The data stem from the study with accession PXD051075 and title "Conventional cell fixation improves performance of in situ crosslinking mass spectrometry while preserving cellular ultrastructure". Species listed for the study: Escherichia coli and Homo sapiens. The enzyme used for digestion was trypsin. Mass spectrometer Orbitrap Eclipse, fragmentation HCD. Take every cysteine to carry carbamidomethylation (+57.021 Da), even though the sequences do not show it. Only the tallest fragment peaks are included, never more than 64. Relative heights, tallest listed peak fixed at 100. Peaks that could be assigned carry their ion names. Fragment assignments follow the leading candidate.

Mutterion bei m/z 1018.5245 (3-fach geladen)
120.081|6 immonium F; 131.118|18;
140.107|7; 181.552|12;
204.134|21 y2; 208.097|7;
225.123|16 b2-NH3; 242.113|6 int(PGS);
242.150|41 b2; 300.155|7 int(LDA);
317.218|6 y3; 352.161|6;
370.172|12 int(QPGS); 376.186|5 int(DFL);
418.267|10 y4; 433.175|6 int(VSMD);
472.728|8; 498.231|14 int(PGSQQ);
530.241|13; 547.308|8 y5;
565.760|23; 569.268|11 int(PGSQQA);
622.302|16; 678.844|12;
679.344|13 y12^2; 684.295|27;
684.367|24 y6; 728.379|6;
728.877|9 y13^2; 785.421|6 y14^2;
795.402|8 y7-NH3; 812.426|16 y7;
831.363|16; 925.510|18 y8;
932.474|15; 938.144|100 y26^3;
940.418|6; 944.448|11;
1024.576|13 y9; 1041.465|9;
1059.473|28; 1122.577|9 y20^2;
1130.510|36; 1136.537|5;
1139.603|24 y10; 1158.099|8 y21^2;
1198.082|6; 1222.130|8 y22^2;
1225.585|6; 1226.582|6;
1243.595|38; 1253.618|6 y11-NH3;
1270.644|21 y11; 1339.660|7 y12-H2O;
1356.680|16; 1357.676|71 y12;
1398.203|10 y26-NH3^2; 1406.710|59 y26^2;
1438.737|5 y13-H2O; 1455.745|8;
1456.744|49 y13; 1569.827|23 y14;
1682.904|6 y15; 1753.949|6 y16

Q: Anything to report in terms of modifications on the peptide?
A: Modifications to report: none.

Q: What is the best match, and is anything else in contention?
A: IQPGSQQADFLDALIVSMDVIQHETIGK, high, 99%